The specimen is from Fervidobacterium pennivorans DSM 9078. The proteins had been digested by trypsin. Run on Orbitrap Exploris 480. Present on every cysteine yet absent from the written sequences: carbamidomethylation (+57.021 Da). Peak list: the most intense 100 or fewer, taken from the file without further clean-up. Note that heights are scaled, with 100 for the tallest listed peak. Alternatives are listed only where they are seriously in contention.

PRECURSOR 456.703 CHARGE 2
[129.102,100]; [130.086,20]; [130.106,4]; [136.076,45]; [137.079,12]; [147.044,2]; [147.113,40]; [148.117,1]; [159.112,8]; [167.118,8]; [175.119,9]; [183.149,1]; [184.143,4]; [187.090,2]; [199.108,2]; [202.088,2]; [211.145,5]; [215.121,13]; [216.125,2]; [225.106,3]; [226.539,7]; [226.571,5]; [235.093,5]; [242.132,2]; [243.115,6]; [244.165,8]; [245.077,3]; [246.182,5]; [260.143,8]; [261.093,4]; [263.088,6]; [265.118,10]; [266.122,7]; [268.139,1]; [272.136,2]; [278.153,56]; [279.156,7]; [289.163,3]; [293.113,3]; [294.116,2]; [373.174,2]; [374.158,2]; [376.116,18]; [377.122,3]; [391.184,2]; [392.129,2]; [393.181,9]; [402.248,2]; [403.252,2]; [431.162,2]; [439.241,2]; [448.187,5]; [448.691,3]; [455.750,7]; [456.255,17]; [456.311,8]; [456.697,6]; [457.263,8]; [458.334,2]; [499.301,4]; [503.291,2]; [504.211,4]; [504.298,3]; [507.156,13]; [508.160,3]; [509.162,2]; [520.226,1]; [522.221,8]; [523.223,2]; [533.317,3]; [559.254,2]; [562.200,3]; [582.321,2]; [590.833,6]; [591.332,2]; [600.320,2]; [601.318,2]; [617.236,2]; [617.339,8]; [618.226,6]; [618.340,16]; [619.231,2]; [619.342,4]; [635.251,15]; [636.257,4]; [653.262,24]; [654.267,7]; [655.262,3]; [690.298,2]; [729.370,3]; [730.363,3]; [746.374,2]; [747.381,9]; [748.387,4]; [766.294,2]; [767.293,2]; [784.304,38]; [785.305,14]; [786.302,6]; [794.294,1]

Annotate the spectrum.
ion	m/z
y(1)+	147.113
y(2)+	278.153
y(3)+	393.181
y(4)+	522.221
y(5)+	653.262
y(6)+	784.304
b(2)+	260.143
b(3)+	391.184
b(4)+	520.226
b(5)+	635.251
b(6)+	766.294
y(1)-H2O+	129.102
y(1)-NH3+	130.086
y(4)-H2O+	504.211
b(2)-H2O+	242.132
b(2)-NH3+	243.115
b(3)-H2O+	373.174
b(3)-NH3+	374.158
b(5)-H2O+	617.236
b(5)-NH3+	618.226
p-NH3++	448.187
internal MED	376.116
internal MME	392.129
internal MMED	507.156
y(1)-H2O+ iso1	130.106
y(1)+ iso1	148.117
y(2)+ iso1	279.156
internal MED iso1	377.122
p-NH3++ iso1	448.691
internal MMED iso1	508.160
internal MMED iso2	509.162
y(4)+ iso1	523.223
b(5)-NH3+ iso1	619.231
b(5)+ iso1	636.257
y(5)+ iso1	654.267
b(6)+ iso1	767.293
y(6)+ iso1	785.305
y(6)+ iso2	786.302

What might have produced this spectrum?
KMMEDMK (0.99)
Probable second peptide in the scan: YENTINR, charge 2, m/z 455.22; its peaks: y(1)+ 175.119, y(2)+ 289.163, b(2)+ 293.113, y(3)+ 402.248, y(4)+ 503.291, y(5)+ 617.339, y(6)+ 746.374